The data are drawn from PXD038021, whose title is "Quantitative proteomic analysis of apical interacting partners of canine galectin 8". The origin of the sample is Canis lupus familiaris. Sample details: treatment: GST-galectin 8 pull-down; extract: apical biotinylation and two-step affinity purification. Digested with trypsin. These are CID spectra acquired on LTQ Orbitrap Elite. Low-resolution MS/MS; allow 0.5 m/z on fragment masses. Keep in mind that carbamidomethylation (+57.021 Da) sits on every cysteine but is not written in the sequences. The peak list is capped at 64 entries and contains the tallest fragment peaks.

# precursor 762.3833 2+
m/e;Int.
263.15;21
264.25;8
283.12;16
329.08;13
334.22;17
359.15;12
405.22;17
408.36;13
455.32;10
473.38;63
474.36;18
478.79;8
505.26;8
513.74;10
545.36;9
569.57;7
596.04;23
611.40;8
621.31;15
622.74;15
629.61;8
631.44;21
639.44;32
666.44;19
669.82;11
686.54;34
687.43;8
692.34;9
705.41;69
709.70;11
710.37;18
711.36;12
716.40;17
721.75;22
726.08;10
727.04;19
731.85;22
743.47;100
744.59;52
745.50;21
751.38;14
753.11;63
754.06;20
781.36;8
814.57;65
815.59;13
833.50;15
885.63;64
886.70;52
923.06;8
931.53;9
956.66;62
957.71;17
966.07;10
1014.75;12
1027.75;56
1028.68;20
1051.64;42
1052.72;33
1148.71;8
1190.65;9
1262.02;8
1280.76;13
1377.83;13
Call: DFAYAAAAGGRPGATK
Assignment confidence: firm
Modifications: none; Elemental formula: C67H102N20O21; Calculated monoisotopic mass: 1522.7528 Da; Precursor error: -0.5 ppm; Backbone bonds with an ion: 12 of 15; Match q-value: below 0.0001; Measured neutral mass: 1522.752 Da; Stretches of unproven order: D1-F2, G13-T15
Peak identities: {"263.15": "b2", "334.22": "b3", "455.32": "y5-H2O", "473.38": "y5", "474.36": "y5 isotope", "478.79": "y11++", "596.04": "y13++", "611.40": "a6", "621.31": "b6-H2O", "629.61": "y6", "631.44": "y14++", "639.44": "b6", "686.54": "y7", "687.43": "y7 isotope", "692.34": "b7-H2O", "710.37": "b7", "743.47": "y8", "744.59": "y8 isotope", "753.11": "precursor-H2O++", "781.36": "b8", "814.57": "y9", "815.59": "y9 isotope", "885.63": "y10", "956.66": "y11", "957.71": "y11 isotope", "1027.75": "y12", "1028.68": "y12 isotope", "1051.64": "b11", "1052.72": "b11 isotope", "1148.71": "b12", "1190.65": "y13", "1377.83": "b15"}